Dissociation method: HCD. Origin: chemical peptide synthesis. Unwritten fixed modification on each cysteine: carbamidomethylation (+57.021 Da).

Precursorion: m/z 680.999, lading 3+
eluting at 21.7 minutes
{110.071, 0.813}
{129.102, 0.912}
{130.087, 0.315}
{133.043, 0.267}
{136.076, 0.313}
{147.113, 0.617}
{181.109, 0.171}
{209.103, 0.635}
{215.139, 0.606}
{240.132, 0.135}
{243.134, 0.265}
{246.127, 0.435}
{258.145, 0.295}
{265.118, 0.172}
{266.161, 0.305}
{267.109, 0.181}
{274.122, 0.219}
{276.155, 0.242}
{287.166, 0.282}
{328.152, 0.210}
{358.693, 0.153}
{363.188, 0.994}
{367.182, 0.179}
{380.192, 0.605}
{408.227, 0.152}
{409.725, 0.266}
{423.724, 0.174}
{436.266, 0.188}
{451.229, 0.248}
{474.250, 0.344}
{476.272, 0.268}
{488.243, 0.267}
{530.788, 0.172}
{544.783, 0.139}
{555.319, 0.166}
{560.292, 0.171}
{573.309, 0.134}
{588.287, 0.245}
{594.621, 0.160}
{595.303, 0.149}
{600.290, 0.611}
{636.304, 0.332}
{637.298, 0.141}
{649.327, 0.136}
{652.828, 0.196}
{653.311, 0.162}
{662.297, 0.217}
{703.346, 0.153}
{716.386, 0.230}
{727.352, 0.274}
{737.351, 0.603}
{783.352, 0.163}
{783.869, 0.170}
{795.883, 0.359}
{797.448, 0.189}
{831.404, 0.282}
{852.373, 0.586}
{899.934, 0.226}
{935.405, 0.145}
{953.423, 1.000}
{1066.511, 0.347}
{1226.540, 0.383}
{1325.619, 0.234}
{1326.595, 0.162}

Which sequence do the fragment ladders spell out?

Given a precursor m/z of 680.999 and a charge of 3+, the neutral mass equals 2039.975 Da.

The y-ion series, read from the C-terminus, with a start of 19.018 (water plus a proton):
y1 147.113: +128.095 = K
y2 276.155: +129.042 = E
y3 363.188: +87.033 = S
y4 476.272: +113.084 = L/I
y5 636.304: +160.032 = C(+57.02)
y6 737.351: +101.047 = T
y7 852.373: +115.022 = D
y8 953.423: +101.050 = T
y9 1066.511: +113.088 = L/I
y10 1226.540: +160.029 = C(+57.02)
y11 1325.619: +99.079 = V
Last y ion to whole peptide (MH+): 715.36 = an unassigned stretch

From a start of one proton (1.007), the b ions read from the N-terminal end:
b2 243.134: +242.127 = a gap that fits E + L/I, or K + N (order open)
b3 380.192: +137.058 = H
b4 451.229: +71.037 = A
b5 588.287: +137.058 = H
b6 716.386: +128.099 = K

From these steps alone: [242.127]HAHKVCLTDTCLSEK. Read L as L or I.

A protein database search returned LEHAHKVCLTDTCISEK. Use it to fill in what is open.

- LE: calculated 242.127, observed 242.127
The peptide's calculated mass is 2039.977 Da.

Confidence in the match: very strong
Ion assignments:
- y1, 147.113
- y2, 276.155
- y3, 363.188
- y4, 476.272
- y5, 636.304
- y6, 737.351
- y7, 852.373
- y8, 953.423
- y9, 1066.511
- y10, 1226.540
- y11, 1325.619
- y12²⁺, 727.352
- y13²⁺, 795.883
- y14²⁺, 831.404
- y15²⁺, 899.934
- y15³⁺, 600.290
- b2, 243.134
- b3, 380.192
- b4, 451.229
- b5, 588.287
- b6, 716.386
- b6²⁺, 358.693
- b7²⁺, 408.227
- b8²⁺, 488.243
- b9²⁺, 544.783
- b10²⁺, 595.303
- b11²⁺, 652.828
- b12²⁺, 703.346
- b13²⁺, 783.352
- y1-H2O, 129.102
- y1-NH3, 130.087
- y2-H2O, 258.145
- y8-H2O, 935.405
- b7-H2O, 797.448
- a2, 215.139
- a5, 560.292
- HA-CO internal, 181.109
- HA internal, 209.103
- CL-CO internal, 246.127
- HK internal, 266.161
- EH internal, 267.109
- CL internal, 274.122
- AHKV internal, 436.266
- imm H, 110.071
- imm C(cam), 133.043